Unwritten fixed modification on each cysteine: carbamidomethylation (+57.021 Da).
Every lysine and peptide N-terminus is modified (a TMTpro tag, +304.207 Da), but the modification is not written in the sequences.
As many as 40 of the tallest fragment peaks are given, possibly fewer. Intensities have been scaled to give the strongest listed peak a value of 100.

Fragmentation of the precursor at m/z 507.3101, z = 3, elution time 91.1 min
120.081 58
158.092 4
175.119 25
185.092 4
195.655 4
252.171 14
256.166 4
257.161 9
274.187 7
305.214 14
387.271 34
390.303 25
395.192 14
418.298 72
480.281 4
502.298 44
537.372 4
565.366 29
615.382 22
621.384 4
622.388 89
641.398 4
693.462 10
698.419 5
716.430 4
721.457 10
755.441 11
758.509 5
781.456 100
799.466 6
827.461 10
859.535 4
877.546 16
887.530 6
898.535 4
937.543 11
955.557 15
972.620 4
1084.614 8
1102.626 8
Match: VWTLTEVLVR [99%]
Mods: only the fixed ones; Calculated monoisotopic mass: 1518.9095 Da; Precursor error: -0.6 ppm; Intensity explained: 18%; Cleavages seen: 5 of 9; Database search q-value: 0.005; Source protein: Similar to chromosome 14 open reading frame 94 (Haus4, A0A9K3Y7C0); Location: 199-208; Residues the ladder does not order: V1-L4, E6-V7
Peak assignments: y1 = 175.119, y2 = 274.187, y3 = 387.271, y5 = 615.382, y6 = 716.430, y1-NH3 = 158.092, y2-NH3 = 257.161, y6-H2O = 698.419, b5-H2O = 887.530, tag ion = 305.214

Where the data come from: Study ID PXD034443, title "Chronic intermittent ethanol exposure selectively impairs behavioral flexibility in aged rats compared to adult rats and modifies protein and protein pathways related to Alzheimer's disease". Biological source: Rattus norvegicus. Conditions of this sample: material: hippocampus; time: aged (70 weeks old at start); tmt mix: ethanol gavage and water gavage rats; fraction: 18. Digestion enzyme: trypsin. Note that the instrument was Q Exactive HF.